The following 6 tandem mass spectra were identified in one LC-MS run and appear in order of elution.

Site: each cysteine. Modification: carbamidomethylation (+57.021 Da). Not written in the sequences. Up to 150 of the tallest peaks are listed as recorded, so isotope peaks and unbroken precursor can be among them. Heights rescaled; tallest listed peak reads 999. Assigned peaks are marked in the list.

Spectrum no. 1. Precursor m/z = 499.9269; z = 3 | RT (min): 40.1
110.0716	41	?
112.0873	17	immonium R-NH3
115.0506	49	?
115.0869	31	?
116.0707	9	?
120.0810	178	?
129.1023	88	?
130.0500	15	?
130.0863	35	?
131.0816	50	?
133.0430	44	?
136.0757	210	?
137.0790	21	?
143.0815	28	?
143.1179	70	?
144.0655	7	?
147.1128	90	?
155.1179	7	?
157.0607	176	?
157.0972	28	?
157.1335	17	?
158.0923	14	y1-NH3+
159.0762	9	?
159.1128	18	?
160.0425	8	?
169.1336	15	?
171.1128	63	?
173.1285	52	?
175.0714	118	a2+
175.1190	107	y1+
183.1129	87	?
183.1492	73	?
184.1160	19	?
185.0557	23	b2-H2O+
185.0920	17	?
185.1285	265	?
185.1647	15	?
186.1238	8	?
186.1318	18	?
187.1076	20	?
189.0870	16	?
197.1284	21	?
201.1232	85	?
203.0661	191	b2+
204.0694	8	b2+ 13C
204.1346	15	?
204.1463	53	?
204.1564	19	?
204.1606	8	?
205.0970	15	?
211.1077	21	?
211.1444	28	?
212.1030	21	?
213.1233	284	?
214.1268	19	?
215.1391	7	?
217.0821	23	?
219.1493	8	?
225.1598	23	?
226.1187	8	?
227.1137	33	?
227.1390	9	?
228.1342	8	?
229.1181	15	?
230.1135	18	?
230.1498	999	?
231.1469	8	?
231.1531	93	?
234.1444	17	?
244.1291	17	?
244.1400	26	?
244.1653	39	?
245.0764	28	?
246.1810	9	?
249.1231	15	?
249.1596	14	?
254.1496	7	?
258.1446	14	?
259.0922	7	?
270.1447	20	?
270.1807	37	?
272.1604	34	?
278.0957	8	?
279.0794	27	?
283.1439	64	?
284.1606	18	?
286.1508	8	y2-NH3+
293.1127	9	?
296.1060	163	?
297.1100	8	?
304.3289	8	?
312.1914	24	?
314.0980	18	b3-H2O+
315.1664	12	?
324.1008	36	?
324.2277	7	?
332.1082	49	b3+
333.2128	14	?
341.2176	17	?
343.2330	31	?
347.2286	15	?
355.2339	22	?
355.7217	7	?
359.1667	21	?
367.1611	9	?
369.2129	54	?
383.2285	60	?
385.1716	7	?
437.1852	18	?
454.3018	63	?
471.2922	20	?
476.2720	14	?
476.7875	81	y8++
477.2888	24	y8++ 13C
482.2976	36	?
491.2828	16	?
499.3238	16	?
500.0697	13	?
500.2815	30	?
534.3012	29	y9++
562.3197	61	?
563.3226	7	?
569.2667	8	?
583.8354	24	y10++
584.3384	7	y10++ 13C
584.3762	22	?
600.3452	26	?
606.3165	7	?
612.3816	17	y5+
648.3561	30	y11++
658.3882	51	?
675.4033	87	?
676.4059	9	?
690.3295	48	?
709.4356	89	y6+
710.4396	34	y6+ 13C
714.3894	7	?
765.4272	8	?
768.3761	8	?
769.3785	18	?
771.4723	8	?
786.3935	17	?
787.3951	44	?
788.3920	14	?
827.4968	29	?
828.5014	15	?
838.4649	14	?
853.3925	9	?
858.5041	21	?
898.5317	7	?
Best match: SDEVDSRPPLVQR, 0.90
Backbone bonds with an ion: 7 of 12
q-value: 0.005

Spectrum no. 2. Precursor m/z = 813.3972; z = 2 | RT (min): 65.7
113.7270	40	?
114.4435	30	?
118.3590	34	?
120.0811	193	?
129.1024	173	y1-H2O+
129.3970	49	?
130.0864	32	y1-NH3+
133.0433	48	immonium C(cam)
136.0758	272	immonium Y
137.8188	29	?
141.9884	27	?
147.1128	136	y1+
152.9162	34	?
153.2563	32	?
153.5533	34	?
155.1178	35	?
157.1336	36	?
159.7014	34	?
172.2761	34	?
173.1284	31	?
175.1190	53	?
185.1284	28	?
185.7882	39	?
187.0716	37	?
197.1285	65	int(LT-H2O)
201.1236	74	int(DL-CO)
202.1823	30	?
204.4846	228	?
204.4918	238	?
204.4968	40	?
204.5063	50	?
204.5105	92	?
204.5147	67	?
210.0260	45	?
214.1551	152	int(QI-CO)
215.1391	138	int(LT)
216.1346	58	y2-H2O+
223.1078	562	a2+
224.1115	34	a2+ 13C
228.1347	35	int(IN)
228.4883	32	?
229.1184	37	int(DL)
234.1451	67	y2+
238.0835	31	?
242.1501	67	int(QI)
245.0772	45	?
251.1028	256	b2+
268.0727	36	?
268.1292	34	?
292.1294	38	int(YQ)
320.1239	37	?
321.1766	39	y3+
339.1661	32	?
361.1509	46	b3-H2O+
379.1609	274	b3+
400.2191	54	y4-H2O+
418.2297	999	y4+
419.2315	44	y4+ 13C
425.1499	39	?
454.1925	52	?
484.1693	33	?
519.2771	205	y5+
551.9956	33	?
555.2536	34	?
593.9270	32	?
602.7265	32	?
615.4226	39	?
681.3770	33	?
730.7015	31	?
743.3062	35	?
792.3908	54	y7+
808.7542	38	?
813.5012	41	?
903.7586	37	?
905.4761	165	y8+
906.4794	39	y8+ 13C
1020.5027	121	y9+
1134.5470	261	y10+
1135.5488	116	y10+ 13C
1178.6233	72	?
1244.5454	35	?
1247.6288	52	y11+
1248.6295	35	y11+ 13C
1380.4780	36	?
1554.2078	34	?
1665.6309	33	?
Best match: SYQINDLCLTPSSK, 0.99
Backbone bonds with an ion: 11 of 13
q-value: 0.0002

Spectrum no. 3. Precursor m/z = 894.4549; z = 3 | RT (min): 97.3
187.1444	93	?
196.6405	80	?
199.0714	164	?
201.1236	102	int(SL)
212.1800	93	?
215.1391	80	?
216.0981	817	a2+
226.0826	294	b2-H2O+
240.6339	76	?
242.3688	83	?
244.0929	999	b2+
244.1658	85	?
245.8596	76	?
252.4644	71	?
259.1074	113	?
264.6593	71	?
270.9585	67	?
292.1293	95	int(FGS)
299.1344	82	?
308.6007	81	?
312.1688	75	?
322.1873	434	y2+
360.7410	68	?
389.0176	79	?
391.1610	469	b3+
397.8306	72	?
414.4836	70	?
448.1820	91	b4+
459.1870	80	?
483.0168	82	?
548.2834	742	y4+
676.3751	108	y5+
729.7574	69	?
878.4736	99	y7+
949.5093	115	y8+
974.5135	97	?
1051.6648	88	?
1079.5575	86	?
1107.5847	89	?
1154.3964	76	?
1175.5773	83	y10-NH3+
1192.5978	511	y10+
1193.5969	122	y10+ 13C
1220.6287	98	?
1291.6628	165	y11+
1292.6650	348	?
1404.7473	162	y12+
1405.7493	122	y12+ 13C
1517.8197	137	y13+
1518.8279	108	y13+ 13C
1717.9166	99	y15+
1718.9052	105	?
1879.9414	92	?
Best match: NEFGSLSTQAELLVNEATTKPEFR, 0.99
Backbone bonds with an ion: 13 of 23
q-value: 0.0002

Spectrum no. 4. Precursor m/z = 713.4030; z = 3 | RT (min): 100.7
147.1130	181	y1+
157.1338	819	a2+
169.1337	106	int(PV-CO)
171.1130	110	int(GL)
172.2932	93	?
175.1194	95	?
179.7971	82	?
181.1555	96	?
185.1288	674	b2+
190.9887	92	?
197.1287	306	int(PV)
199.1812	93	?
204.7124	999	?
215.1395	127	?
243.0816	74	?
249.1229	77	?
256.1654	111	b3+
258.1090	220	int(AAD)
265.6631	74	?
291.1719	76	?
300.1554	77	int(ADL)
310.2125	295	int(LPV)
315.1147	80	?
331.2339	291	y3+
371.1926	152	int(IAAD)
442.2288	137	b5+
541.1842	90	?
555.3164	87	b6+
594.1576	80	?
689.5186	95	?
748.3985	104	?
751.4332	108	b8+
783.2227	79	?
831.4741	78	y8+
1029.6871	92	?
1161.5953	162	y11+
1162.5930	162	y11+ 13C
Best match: AIAADLPVLISENCGLGIALK, 0.90
Backbone bonds with an ion: 9 of 20
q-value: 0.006

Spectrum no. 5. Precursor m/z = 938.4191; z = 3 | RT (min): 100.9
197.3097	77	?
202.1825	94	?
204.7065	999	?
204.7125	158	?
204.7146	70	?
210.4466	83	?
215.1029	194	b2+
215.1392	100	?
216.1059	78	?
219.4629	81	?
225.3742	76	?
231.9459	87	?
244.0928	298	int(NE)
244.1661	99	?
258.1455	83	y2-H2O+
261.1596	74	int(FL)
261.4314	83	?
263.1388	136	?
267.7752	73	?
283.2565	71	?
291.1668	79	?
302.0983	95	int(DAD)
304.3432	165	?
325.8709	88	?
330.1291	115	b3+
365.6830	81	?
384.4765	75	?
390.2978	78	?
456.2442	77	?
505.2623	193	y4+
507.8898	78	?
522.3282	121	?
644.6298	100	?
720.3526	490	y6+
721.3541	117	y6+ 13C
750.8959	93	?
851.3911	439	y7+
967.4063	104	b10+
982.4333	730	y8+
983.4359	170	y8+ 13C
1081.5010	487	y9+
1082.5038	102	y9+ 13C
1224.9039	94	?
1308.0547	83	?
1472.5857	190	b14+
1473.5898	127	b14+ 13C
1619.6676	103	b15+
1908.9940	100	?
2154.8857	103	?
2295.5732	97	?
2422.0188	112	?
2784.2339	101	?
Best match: DVDADGSGHIDFNEFLVMMSQTQEK, 0.90
Backbone bonds with an ion: 10 of 24
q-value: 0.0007

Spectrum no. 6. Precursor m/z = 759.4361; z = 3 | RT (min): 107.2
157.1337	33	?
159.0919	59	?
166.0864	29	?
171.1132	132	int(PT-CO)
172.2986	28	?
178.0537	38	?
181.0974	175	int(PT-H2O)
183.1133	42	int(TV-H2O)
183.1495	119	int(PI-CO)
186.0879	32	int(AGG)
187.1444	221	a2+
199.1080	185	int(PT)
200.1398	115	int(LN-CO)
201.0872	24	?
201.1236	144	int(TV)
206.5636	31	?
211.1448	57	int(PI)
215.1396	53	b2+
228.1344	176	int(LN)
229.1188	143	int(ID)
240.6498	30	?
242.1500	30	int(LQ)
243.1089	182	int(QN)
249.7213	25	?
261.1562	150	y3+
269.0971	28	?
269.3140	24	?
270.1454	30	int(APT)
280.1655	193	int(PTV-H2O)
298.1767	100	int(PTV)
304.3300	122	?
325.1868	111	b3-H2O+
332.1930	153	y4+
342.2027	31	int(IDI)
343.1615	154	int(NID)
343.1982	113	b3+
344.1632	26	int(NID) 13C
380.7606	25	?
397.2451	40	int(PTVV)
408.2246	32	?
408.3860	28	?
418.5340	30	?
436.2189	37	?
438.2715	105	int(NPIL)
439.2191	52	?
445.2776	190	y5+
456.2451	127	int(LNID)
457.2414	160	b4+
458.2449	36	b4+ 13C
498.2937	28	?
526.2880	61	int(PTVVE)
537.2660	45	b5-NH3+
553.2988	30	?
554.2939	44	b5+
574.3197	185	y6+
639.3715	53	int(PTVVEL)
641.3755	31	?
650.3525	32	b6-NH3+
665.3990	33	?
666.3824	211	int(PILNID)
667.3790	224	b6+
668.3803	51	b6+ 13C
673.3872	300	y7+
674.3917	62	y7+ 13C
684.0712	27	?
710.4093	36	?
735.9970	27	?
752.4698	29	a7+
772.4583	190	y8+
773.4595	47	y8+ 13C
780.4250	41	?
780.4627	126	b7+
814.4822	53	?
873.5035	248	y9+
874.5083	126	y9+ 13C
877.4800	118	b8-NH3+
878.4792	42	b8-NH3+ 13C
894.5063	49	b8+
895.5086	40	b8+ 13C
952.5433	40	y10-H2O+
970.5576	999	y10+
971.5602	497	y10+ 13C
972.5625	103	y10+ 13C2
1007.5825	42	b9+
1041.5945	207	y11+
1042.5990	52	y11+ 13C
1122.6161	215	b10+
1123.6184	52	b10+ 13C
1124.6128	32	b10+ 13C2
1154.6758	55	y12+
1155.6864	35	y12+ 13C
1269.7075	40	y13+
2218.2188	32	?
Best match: TLQNPILNIDIAPTVVELAGGK, 0.99
Backbone bonds with an ion: 18 of 21
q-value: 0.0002

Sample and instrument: Digestion protease: trypsin. The instrument in this experiment was Q Exactive.